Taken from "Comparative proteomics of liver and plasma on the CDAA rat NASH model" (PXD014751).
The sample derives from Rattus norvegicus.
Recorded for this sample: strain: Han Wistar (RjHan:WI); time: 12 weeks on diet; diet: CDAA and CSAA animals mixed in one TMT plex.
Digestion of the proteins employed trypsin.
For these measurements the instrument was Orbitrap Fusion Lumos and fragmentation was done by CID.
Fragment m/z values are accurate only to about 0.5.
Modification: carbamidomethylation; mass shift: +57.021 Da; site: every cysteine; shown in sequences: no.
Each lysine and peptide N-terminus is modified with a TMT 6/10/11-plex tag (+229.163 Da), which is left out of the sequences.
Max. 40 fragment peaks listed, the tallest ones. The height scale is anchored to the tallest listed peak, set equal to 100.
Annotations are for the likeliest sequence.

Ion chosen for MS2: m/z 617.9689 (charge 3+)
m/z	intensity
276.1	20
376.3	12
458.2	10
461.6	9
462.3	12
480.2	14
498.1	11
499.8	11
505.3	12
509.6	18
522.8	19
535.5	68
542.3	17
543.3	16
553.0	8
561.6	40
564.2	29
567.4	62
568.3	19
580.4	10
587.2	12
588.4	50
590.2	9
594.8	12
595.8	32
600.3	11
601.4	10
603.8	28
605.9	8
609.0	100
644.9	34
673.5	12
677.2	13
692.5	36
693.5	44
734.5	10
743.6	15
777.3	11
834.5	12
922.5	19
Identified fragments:
y2 276.1
b7++ 458.2
b8-H2O++ 522.8
y5 564.2
b9++ 588.4
b10++ 644.9
b11++ 673.5
y6 677.2
Best match: GAPFDPTFILGCAPC
Posterior probability: 0.60
Neutral mass: 1850.885 Da